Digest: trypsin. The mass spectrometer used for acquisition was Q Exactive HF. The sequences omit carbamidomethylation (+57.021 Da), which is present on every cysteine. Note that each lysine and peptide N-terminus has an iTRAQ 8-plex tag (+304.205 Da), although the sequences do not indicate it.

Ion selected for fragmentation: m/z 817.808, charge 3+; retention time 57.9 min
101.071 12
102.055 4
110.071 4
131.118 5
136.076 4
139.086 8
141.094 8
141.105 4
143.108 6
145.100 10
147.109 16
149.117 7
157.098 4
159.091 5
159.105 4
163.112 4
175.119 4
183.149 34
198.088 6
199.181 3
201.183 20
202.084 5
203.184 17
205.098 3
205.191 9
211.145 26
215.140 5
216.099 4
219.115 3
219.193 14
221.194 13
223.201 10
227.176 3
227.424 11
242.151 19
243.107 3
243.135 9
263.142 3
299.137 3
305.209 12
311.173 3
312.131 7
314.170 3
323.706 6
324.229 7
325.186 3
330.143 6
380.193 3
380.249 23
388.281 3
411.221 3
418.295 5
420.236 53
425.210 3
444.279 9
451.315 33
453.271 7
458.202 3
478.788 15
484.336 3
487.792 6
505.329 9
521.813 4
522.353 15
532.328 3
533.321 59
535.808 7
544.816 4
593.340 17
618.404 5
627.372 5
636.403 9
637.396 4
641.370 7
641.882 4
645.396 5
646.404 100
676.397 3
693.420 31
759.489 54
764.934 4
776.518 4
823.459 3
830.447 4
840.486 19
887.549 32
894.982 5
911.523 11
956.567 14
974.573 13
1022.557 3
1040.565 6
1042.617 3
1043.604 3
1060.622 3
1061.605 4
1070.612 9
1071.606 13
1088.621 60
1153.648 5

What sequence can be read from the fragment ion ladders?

The neutral mass calculated from the precursor m/z 817.808 and charge 3+ is 2450.402 Da.

The y ladder begins at 19.018 (water plus a proton) and is read from the C-terminus:
y1 451.315: +432.297 = K(+304.21)
y2 522.353: +71.038 = A
y4 693.420: +171.067 = a gap that fits G + N (order open)
y5 840.486: +147.066 = F
y6 911.523: +71.037 = A
y7 1040.565: +129.042 = E
y8 1153.648: +113.083 = L/I
Between the last y ion and the whole peptide (MH+): 1297.76 = a gap that this step does not resolve

The b series is read from the N-terminus and starts from a proton (1.007):
b1 420.236: +419.229 = D with the terminal +304.21
b2 533.321: +113.085 = L/I
b3 646.404: +113.083 = L/I
b4 759.489: +113.085 = L/I
b5 887.549: +128.060 = Q
b6 974.573: +87.024 = S
b7 1088.621: +114.048 = N

Given the precursor mass, the b ion at 1088.621 and the y ion at 1153.648 break bonds that are 210.15 apart: a gap that fits L/I + P (order open)

The steps fix DLLLQSN(210.15 Da)LEAF(171.067 Da)AK, where a mass stands for residues that they leave open. Each L may be isoleucine.

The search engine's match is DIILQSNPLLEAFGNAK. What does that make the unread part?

210.15 = PL (calculated 210.137)
171.067 = GN (calculated 171.064)
Calculated mass 2450.399 Da; observed 2450.402 Da.

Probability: 99%
Annotated peaks: 646.404 (b_3), 1088.621 (b_7), 533.321 (b_2), 759.489 (b_4), 420.236 (b_1), 183.149 (PL-CO internal), 451.315 (y_1), 887.549 (b_5), 693.420 (y_4), 211.145 (PL internal), 840.486 (y_5), 242.151 (LQ internal), 522.353 (y_2), 956.567 (b_6-H2O), 1071.606 (b_7-NH3), 974.573 (b_6), 305.209 (tag ion), 101.071 (imm. Q), 911.523 (y_6), 1070.612 (b_7-H2O), 243.135 (LE internal), 505.329 (a_2), 324.229 (PLL internal), 453.271 (PLLE internal), 198.088 (QS-H2O internal), 1040.565 (y_7), 618.404 (a_3), 1153.648 (y_8), 894.982 (y_14-NH3^2), 215.140 (LE-CO internal), 216.099 (QS internal), 102.055 (imm. E), 314.170 (LEA internal), 676.397 (y_4-NH3), 1060.622 (a_7), 199.181 (II-CO internal), 227.176 (II internal), 325.186 (NPL internal), 823.459 (y_5-NH3), 1022.557 (y_7-H2O), 205.098 (FG internal), 243.107 (GNA internal)